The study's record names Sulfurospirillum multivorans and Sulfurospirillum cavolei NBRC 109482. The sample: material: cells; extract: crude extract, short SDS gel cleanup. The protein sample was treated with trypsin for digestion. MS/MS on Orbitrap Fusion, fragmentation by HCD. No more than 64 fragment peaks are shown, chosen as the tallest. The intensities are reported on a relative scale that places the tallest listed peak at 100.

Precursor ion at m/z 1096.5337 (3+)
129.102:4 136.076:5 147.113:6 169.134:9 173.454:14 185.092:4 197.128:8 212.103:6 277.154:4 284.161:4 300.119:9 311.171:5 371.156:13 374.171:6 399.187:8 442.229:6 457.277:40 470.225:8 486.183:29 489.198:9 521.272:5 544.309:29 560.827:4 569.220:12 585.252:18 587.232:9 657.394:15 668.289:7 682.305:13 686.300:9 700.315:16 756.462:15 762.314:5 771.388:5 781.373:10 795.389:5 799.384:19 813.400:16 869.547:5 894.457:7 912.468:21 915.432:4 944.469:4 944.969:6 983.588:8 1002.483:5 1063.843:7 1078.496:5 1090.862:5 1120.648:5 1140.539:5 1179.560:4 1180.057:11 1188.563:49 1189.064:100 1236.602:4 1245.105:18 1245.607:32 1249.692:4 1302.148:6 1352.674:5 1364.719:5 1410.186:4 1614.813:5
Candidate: VPSDADTIIPFEDC[+57.0215]LSYDEHNIVLSPNVK
Posterior probability: 0.99
PTMs: carbamidomethylation on C14 | Formula: C145H223N35O50S | Monoisotopic mass: 3286.5704 Da | Bonds covered: 20 of 28 | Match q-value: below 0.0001 | From protein: Molybdopterin molybdenumtransferase (moeA2, A0AA86ALK5) | Residues: 101-129 | Species: Sulfurospirillum multivorans | Precursor neutral mass: 3286.579 Da
Peak labels: {"147.11": "y1", "457.28": "y4", "544.31": "y5", "657.39": "y6", "756.46": "y7", "869.55": "y8", "983.59": "y9", "1120.65": "y10", "560.83": "y10 2+", "1249.69": "y11", "1364.72": "y12", "1614.81": "y14", "944.47": "y16 2+", "1188.56": "y20 2+", "1245.11": "y21 2+", "197.13": "b2", "284.16": "b3", "399.19": "b4", "470.23": "b5", "585.25": "b6", "686.30": "b7", "799.38": "b8", "912.47": "b9", "129.10": "y1-H2O", "1179.56": "y20-H2O 2+", "1180.06": "y20-NH3 2+", "1236.60": "y21-NH3 2+", "668.29": "b7-H2O", "781.37": "b8-H2O", "894.46": "b9-H2O", "169.13": "a2", "442.23": "a5", "771.39": "a8", "1090.86": "precursor-NH3 3+", "185.09": "internal PS", "212.10": "internal PN", "300.12": "internal PSD", "311.17": "internal PNV", "371.16": "internal PSDA", "374.17": "internal PFE", "486.18": "internal PSDAD", "489.20": "internal PFED", "587.23": "internal PSDADT", "762.31": "internal PFEDC[+57.0215]L", "136.08": "imm(Y)", "944.97": "y16 2+ M+1", "1189.06": "y20 2+ M+1", "1245.61": "y21 2+ M+1"}